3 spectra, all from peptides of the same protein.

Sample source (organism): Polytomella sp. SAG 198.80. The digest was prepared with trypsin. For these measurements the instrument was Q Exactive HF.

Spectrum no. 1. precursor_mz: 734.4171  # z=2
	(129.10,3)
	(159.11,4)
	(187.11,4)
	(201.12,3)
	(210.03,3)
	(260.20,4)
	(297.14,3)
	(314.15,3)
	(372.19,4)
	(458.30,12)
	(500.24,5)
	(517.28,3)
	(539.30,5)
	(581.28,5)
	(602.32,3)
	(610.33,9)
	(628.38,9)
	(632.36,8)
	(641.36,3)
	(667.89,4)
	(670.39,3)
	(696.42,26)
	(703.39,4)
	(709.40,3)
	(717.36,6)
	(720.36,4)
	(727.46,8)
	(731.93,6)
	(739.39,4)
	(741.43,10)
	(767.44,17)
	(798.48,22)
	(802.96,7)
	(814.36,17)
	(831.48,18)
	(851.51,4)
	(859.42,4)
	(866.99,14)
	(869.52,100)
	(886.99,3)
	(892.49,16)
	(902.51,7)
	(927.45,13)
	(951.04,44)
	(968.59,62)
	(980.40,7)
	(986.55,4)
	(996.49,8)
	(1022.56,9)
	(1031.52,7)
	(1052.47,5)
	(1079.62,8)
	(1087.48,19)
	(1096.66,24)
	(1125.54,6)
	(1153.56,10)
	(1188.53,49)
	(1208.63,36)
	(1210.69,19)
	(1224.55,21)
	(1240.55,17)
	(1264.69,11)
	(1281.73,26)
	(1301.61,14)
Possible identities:
#1 SVANQVAAVRPDLK, probability 99%
Annotated peaks: y2 (260.20), y5 (628.38), y6 (727.46), y7 (798.48), y8 (869.52), y9 (968.59), y10 (1096.66), y11 (1210.69), y12 (1281.73), y12^2 (641.36), b2 (187.11), b4 (372.19), b5 (500.24), b12 (1208.63), y1-18 (129.10), y8-18 (851.51), y10-17 (1079.62), y12-17 (1264.69), y12-18^2 (632.36), a2 (159.11), ANQ internal (314.15)

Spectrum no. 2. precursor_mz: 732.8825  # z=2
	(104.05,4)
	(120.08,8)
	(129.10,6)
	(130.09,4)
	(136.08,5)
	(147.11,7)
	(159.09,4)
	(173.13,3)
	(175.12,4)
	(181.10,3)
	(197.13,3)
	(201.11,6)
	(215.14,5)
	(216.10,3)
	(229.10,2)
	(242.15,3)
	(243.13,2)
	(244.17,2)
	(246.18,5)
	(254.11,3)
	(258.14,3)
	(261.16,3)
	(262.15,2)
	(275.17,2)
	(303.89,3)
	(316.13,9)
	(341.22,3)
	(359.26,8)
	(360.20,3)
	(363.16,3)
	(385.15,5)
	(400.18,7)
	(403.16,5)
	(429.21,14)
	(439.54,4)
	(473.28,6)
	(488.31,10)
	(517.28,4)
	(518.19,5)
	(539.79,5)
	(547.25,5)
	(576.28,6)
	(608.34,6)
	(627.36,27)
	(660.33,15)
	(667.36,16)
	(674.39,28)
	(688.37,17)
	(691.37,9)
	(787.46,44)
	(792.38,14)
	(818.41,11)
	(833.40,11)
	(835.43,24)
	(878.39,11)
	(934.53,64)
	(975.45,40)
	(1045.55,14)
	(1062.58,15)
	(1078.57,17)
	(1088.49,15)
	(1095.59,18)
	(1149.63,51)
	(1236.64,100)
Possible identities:
#1 MPSSQFLWELVK, probability 99%
Annotated peaks: y1 (147.11), y2 (246.18), y3 (359.26), y4 (488.31), y5 (674.39), y6 (787.46), y7 (934.53), y8 (1062.58), y9 (1149.63), y10 (1236.64), y11^2 (667.36), b2 (229.10), b3 (316.13), b4 (403.16), y1-18 (129.10), y1-17 (130.09), b4-18 (385.15), b9-18 (1088.49), EL-28 internal (215.14), SQ internal (216.10), EL internal (243.13), FL internal (261.16), SQF internal (363.16), LWE internal (429.21), PSSQF internal (547.25), FLWE internal (576.28), PSSQFL internal (660.33), imm M (104.05), imm F (120.08), imm W (159.09)

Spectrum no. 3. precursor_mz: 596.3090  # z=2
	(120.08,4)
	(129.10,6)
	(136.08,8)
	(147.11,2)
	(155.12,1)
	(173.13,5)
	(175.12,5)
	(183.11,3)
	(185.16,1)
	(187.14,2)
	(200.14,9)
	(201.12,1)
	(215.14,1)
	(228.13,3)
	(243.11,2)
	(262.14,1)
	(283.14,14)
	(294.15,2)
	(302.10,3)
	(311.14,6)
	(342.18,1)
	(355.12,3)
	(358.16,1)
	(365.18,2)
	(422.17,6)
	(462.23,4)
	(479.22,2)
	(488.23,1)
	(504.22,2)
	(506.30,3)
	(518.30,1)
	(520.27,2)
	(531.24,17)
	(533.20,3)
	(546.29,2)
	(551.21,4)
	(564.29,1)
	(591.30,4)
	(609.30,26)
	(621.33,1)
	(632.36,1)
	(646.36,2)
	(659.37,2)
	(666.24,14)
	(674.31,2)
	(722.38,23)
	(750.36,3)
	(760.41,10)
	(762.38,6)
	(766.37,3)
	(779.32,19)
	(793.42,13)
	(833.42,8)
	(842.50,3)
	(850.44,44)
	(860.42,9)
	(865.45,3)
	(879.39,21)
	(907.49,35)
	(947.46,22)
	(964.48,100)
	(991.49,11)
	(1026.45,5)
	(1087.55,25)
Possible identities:
#1 NLNGAIFSAER, probability 99%
Annotated peaks: y1 (175.12), y4 (462.23), y5 (609.30), y6 (722.38), y7 (793.42), y8 (850.44), y9 (964.48), b2 (228.13), b3 (342.18), y8-17 (833.42), y9-17 (947.46), a2 (200.14), NGA internal (243.11), imm F (120.08)

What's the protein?
Ribosomal eL28/Mak16 domain-containing protein (PPAR00522_LOCUS1073, A0A7S0UR37, Polytomella parva).

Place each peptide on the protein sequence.
MPSSQFLWELVK (1-12), NLNGAIFSAER (21-31), SVANQVAAVRPDLK (92-105).

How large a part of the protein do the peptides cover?
37 of its 128 residues (29%).